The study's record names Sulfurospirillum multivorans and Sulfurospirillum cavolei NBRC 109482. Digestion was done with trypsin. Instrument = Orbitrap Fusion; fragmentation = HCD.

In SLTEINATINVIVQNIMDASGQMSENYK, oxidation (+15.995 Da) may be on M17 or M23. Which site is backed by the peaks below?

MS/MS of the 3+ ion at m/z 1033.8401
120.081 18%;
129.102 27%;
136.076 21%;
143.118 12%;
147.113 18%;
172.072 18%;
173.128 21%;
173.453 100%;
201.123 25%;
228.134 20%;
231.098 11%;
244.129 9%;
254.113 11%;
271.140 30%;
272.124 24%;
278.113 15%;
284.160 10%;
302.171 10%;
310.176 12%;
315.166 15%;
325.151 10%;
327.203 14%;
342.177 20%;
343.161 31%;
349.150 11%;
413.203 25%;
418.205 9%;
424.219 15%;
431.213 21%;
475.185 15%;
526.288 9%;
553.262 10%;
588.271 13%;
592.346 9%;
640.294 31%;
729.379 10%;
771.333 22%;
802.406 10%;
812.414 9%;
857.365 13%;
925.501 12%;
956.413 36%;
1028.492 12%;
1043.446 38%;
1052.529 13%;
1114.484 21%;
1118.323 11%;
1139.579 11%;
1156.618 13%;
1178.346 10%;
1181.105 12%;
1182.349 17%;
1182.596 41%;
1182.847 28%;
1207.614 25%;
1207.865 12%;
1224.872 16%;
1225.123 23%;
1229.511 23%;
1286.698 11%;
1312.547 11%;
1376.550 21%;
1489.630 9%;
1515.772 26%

Localization to M17 is in line with y8 at 956.413, y9 at 1043.446 and y11 at 1229.511; localization to M23 is not. The location is M17: SLTEINATINVIVQNIM[Oxidation]DASGQMSENYK.

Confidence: confident
Fragment matches:
147.113: y1
310.176: y2
424.219: y3
553.262: y4
640.294: y5
771.333: y6
956.413: y8
1043.446: y9
1114.484: y10
1229.511: y11
1376.550: y12
1489.630: y13
201.123: b2
302.171: b3
431.213: b4
729.379: b7
1156.618: b11
129.102: y1-H2O
1312.547: y12-CH4SO
857.365: y15-H2O 2+
284.160: b3-H2O
413.203: b4-H2O
526.288: b5-H2O
812.414: b8-H2O
925.501: b9-H2O
173.128: a2
327.203: internal-INV
342.177: internal-VQN
136.076: Imm-Y